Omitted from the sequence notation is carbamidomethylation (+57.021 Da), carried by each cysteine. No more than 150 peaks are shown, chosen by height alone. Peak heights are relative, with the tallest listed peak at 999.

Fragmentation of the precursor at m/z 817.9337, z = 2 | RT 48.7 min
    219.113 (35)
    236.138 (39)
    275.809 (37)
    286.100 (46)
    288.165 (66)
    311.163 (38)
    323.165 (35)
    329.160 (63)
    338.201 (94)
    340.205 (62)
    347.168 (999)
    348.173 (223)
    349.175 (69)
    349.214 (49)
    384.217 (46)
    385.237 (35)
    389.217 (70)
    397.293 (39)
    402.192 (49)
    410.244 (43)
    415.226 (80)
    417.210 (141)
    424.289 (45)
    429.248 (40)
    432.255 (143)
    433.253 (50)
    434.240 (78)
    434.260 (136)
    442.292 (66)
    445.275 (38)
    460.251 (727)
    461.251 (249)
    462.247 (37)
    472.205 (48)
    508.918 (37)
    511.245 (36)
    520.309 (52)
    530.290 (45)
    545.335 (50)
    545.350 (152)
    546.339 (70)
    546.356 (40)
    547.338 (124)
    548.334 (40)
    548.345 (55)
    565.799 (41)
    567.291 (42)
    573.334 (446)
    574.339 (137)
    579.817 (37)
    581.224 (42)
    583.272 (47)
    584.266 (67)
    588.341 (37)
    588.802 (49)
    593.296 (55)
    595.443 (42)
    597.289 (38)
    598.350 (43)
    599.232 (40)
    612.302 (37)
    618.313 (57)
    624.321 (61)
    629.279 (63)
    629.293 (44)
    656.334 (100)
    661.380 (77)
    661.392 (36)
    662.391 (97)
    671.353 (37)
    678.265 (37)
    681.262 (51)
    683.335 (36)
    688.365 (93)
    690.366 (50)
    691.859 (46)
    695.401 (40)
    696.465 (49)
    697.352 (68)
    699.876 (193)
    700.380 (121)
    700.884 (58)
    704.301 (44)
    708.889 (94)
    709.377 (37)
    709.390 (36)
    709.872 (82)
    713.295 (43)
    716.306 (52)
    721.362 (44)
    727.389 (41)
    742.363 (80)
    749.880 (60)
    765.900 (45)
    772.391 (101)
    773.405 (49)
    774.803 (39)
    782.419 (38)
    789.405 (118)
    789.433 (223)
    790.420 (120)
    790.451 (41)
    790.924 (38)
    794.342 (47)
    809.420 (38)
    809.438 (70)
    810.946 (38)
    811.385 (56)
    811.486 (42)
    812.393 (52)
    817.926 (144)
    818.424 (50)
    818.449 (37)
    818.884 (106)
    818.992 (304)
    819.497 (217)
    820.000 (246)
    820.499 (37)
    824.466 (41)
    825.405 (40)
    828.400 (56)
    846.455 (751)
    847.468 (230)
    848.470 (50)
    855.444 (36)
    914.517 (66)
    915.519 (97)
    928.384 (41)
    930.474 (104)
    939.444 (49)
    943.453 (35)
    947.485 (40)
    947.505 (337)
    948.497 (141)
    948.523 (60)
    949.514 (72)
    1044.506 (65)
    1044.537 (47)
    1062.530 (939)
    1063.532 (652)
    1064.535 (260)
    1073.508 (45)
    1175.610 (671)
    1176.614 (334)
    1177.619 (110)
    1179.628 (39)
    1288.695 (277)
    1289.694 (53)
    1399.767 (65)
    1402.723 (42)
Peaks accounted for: 219.113: b2 | 329.160: b3-H2O | 347.168: b3 | 348.173: b3 isotope | 349.175: b3 2nd isotope | 389.217: FQL internal | 432.255: a4 | 434.260: y4 | 460.251: b4 | 461.251: b4 isotope | 545.335: a5 | 547.338: y5 | 548.345: y5 isotope | 573.334: b5 | 574.339: b5 isotope | 661.380: y6 | 688.365: b6 | 699.876: y13-H2O 2+ | 700.380: y13-H2O 2+ isotope | 700.884: y13-H2O 2+ 2nd isotope | 773.405: y14-H2O 2+ | 782.419: y14 2+ | 789.405: b7 | 789.433: y7 | 809.420: precursor-NH3 2+ | 817.926: precursor 2+ | 818.424: precursor 2+ isotope | 846.455: y8 | 930.474: y9-NH3 | 947.505: y9 | 1062.530: y10 | 1063.532: y10 isotope | 1064.535: y10 2nd isotope | 1175.610: y11 | 1176.614: y11 isotope | 1177.619: y11 2nd isotope | 1288.695: y12 | 1289.694: y12 isotope
Top hit: AFQLLDTGQNLTVSK
Confidence: 99%
Modified residues: none; Elemental formula: C72H119N19O24; Matched intensity: 57%; Bonds covered: 11 of 14; Measured neutral mass: 1633.853 Da

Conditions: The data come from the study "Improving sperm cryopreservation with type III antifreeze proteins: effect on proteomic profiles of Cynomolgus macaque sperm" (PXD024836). Sample conditions: organism: Macaca fascicularis; material: sperm. The peptides result from digestion with trypsin. For these measurements the instrument was timsTOF Pro.